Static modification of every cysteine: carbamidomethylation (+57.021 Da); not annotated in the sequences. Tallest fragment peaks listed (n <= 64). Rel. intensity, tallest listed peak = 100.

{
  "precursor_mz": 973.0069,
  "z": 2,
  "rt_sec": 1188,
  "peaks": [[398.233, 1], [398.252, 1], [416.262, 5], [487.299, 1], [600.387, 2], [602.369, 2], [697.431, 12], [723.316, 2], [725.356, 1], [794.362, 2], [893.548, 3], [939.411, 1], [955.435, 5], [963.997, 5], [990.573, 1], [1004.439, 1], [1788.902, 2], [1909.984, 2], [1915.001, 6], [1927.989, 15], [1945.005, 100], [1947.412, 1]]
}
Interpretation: VGIQVSDASGNPVPLAQLR, carrying an aluminium ion in place of three protons (+23.958 Da) at an undetermined site (90%)
Species: Akkermansia muciniphila
Ion assignments: 398.23 b4, 416.26 y3, 487.30 y4, 600.39 y5, 697.43 y6, 723.32 b7, 794.36 b8, 893.55 y8, 964.00 precursor-H2O^2, 990.57 y9-NH3, 1788.90 y17, 1945.01 precursor

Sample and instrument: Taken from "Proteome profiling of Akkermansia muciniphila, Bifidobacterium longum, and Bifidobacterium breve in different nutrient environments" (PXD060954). Species: Akkermansia muciniphila ATCC BAA-835. The sample: strain: ATCC BAA-835; treatment: monoculture; medium: BHI base medium; material: cell pellet; time: 24 h. Peptides were produced with trypsin as the protease. MS/MS acquired on timsTOF Pro.